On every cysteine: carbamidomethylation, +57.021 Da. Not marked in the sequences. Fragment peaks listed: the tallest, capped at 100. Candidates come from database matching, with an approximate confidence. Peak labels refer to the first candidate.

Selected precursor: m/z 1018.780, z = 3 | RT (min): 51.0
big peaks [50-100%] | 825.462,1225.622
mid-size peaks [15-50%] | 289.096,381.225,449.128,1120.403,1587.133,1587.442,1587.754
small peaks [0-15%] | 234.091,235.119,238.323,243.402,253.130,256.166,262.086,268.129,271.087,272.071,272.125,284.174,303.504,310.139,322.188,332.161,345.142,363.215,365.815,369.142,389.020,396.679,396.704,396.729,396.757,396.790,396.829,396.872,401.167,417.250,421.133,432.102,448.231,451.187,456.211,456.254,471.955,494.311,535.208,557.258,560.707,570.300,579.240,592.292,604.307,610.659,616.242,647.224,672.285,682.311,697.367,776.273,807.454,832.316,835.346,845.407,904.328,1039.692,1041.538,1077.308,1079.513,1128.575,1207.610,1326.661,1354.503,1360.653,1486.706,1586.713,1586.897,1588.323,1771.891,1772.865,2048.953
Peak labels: y2 (284.17), y3 (381.23), y4 (494.31), y7 (825.46), y9 (1041.54), y10 (1128.58), y11 (1225.62), y12 (1326.66), y13 (1486.71), y14 (1587.75), y16 (1771.89), b2 (289.10), b3 (449.13), b5 (647.22), b6 (776.27), b7 (904.33), b9 (1120.40), b11 (1354.50), y3-H2O (363.22), y7-H2O (807.45), y11-H2O (1207.61), y11-H2O++ (604.31), b2-H2O (271.09), b2-NH3 (272.07), b3-NH3 (432.10), a3 (421.13), internal TC-CO (234.09), internal PH (235.12), internal TC (262.09), internal PSF (332.16), internal QTD (345.14), internal PSTD (401.17), internal TDYA (451.19), internal PTEQ (456.21), internal PTEQT (557.26), internal PTEQTD (672.29)
What it could be:
* CQCPTEQTDYAITCTPSTDPSFLPHK (0.99)
Modified residues: only the fixed ones
Chemical formula: C129H196N34O46S3
Theoretical neutral mass: 3053.3205 Da
Backbone bonds with an ion: 18 of 25
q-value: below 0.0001
Species: Schistosoma mansoni
Residues the ladder does not order: C1-Q2, P4-T5, T8-D9, T18-D19, P20-F22, H25-K26

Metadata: Sample origin: Schistosoma mansoni. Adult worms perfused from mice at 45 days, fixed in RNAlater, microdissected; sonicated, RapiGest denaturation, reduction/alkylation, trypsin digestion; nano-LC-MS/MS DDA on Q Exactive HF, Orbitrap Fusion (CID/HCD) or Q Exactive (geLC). Recorded for this sample: material: esophageal fragment; time: adult, 45 days after mouse infection. Proteolysis was carried out with trypsin.